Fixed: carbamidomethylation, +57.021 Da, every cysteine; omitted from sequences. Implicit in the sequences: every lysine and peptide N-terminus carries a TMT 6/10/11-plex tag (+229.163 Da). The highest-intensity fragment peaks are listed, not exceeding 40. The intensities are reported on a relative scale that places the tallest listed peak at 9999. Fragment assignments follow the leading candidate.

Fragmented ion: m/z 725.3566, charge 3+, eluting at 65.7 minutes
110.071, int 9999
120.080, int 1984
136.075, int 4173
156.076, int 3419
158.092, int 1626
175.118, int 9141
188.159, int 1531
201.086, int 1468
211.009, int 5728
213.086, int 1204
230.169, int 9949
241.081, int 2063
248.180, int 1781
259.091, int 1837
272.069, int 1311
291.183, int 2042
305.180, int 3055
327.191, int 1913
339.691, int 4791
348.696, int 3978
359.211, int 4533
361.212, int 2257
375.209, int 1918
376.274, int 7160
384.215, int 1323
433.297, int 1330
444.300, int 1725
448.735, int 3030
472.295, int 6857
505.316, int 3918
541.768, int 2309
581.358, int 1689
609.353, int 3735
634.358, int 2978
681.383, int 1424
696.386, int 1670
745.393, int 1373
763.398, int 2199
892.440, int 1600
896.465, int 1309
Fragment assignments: 110.071: imm(H), 201.086: int AE, 230.169: intact tag, 241.081: int EE-H2O, 259.091: int EE, 305.180: b3 2+, 339.691: b4-H2O 2+, 348.696: b4 2+, 359.211: b1, 375.209: b5-H2O 2+, 376.274: y1, 384.215: b5 2+, 444.300: a2, 448.735: b6 2+, 472.295: b2, 505.316: y2, 541.768: b8 2+, 581.358: a3, 609.353: b3, 634.358: y3, 696.386: b4, 745.393: y4-H2O, 763.398: y4, 892.440: y5, 896.465: b6
Potential peptides:
* ELHSAEEGAEEEEEK (very high)
PTMs: only the fixed ones | Molecular formula: C85[13C]8H146N20[15N]2O37 | Monoisotopic mass: 2173.0428 Da | Precursor error: +2.4 ppm | Share of listed intensity explained: 68% | Bonds covered: 12 of 14 | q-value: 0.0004 | From protein: Dystrobrevin beta (DTNB, O60941) | Order not shown by the fragments: E7-G8, A9-E10

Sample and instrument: This sample is of Homo sapiens origin. Sample conditions: strain: KKU-100; material: biliary tract cancer cells; extract: whole proteome. Digestion protease: trypsin. Instrument | Q Exactive.